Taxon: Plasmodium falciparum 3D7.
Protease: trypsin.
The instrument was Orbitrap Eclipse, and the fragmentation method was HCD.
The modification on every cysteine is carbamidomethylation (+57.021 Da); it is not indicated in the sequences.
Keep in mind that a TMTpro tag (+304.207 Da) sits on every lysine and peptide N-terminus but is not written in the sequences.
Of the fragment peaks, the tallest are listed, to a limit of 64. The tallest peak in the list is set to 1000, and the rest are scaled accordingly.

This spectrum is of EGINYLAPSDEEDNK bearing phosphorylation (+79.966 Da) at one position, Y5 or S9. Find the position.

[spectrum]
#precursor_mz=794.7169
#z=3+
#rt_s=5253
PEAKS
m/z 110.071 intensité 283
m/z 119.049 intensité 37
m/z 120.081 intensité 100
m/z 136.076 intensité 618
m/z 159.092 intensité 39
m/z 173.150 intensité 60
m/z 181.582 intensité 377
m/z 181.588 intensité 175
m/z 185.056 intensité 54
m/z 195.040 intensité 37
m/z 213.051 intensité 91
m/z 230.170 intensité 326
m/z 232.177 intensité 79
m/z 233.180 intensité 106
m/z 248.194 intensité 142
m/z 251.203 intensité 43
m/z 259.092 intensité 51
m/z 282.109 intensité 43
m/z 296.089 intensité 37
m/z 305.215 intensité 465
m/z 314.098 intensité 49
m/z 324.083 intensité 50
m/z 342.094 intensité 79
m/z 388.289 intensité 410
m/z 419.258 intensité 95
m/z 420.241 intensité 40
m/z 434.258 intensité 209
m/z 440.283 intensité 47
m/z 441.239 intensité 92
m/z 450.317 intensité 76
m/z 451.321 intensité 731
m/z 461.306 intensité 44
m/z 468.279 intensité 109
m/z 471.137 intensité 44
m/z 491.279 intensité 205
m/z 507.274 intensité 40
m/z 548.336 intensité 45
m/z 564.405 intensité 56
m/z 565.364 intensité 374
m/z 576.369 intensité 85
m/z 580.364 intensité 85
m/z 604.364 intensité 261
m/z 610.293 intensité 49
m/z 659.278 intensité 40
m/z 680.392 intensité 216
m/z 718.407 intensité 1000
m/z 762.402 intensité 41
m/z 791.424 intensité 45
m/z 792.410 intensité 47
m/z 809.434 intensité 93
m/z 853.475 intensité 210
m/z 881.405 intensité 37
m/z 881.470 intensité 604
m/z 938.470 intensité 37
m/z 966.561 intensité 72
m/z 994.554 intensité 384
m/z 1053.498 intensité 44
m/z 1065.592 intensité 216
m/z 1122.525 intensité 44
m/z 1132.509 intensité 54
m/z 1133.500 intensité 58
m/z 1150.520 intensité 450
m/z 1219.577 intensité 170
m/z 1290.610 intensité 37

The peptide is EGINYLAPS(ph)DEEDNK; the site is S9. Checked against b(5) at 881.470, b(6) at 994.554 and b(7) at 1065.592: S9 fits, no fit for Y5.

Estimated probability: 0.99
Explained peaks:
- y(1), 451.321
- y(2), 565.364
- y(3), 680.392
- y(4), 809.434
- y(5), 938.470
- y(6), 1053.498
- y(8)^2, 659.278
- b(1), 434.258
- b(2), 491.279
- b(3), 604.364
- b(4), 718.407
- b(5), 881.470
- b(6), 994.554
- b(7), 1065.592
- y(2)-NH3, 548.336
- y(4)-H2O, 791.424
- y(4)-NH3, 792.410
- y(7)-H3PO4, 1122.525
- y(8)-H3PO4, 1219.577
- y(8)-H3PO4^2, 610.293
- y(9)-H3PO4, 1290.610
- a(3), 576.369
- a(5), 853.475
- a(6), 966.561
- int. EE, 259.092
- Y immonium, 136.076
- tag ion, 305.215